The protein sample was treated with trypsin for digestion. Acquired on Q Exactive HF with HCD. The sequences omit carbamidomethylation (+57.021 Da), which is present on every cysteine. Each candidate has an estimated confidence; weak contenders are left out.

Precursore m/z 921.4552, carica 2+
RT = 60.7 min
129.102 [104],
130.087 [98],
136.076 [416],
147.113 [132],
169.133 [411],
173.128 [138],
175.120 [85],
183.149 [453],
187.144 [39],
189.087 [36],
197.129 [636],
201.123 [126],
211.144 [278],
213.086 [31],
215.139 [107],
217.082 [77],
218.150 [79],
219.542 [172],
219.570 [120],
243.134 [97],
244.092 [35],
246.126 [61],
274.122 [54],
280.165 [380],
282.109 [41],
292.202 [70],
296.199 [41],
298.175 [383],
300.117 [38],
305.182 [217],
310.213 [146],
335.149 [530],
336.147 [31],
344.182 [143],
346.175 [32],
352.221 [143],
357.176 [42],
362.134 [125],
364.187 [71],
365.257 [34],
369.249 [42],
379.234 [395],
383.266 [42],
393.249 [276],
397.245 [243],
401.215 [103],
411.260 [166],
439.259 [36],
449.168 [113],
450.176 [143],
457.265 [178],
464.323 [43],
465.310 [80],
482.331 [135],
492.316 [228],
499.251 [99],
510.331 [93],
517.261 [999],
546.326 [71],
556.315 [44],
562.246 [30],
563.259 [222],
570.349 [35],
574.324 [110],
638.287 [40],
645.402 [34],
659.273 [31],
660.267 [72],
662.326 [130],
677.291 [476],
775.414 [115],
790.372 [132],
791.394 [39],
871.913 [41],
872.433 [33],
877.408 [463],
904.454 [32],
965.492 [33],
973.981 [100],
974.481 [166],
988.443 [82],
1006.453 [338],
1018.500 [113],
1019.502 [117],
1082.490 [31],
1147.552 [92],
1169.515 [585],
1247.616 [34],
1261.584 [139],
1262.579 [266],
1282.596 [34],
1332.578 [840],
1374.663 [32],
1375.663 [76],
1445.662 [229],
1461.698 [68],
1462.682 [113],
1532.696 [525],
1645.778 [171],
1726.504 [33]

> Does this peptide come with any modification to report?
Modifications to report: none.

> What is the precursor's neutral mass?
Multiplying (m/z − 1.00728) by 2 gives a neutral mass of 1840.896 Da.

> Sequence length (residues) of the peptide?
Peptide length = 16 residues.

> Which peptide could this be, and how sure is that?
VPISIYYESLCPDSAK, probability 0.99

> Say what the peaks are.
129.10 (y1-H2O) | 130.09 (y1-NH3) | 136.08 (immonium Y) | 147.11 (y1) | 169.13 (a2) | 183.15 (PI-CO internal) | 197.13 (b2) | 201.12 (y2-NH3) | 211.14 (PI internal) | 213.09 (PD internal) | 218.15 (y2) | 246.13 (LC-CO internal) | 274.12 (LC internal) | 280.17 (PIS-H2O internal) | 282.11 (PDS-H2O internal) | 292.20 (b3-H2O) | 298.18 (PIS internal) | 300.12 (PDS internal) | 305.18 (y3) | 310.21 (b3) | 346.18 (SIY-H2O internal) | 364.19 (SIY internal) | 369.25 (a4) | 379.23 (b4-H2O) | 397.25 (b4) | 411.26 (PISI internal) | 482.33 (a5) | 492.32 (b5-H2O) | 499.25 (y5-H2O) | 510.33 (b5) | 517.26 (y5) | 574.32 (PISIY internal) | 660.27 (y6-NH3) | 677.29 (y6) | 790.37 (y7) | 871.91 (y15²⁺) | 877.41 (y8) | 965.49 (b8) | 988.44 (y9-H2O) | 1006.45 (y9) | 1169.52 (y10) | 1332.58 (y11) | 1445.66 (y12) | 1532.70 (y13) | 1645.78 (y14)
Likely co-fragmented peptide: DTYSLNENELVLDCR (2+), giving 175.12 (y1) | 217.08 (b2) | 335.15 (y2) | 450.18 (y3) | 563.26 (y4) | 662.33 (y5) | 775.41 (y6) | 904.45 (y7) | 1018.50 (y8) | 1261.58 (y10) | 1374.66 (y11) | 1461.70 (y12)